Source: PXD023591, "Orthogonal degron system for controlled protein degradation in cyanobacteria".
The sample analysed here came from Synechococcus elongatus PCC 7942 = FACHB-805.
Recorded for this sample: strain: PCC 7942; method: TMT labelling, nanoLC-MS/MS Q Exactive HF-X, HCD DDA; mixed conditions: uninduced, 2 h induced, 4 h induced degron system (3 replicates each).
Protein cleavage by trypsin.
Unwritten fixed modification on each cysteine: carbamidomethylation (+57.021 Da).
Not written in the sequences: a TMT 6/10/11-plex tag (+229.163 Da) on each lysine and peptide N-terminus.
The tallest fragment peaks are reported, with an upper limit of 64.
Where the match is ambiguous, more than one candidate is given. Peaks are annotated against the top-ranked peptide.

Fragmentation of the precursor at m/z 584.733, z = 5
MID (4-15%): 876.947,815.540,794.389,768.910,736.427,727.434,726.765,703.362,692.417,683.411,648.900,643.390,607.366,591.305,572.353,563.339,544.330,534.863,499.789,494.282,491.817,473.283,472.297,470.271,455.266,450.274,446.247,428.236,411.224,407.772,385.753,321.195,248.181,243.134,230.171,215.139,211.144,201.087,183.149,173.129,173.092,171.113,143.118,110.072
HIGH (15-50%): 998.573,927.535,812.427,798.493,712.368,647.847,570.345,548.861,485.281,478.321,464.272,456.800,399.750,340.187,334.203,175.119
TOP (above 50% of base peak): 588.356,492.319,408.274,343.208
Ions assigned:
110.072 → imm(H)
173.092 → AE-CO internal
175.119 → y1
201.087 → AE internal
215.139 → LE-CO internal
230.171 → tag ion
243.134 → LE internal
408.274 → b3^2
428.236 → y3-H2O
446.247 → y3
456.800 → b4^2
492.319 → b5^2
548.861 → b6^2
591.305 → y9^2
647.847 → y10^2
648.900 → b8^2
683.411 → b9-H2O^2
692.417 → b9^2
703.362 → y11-H2O^2
712.368 → y11^2
768.910 → y12^2
794.389 → y6-NH3
812.427 → y13^2
815.540 → b3
876.947 → y14^2
998.573 → b14^2
Peptide: KLDPAIAESLELEQIHLDRDR (firm)
Mods: only the fixed ones | Explained intensity: 46% | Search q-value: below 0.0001 | Measured neutral mass: 2918.629 Da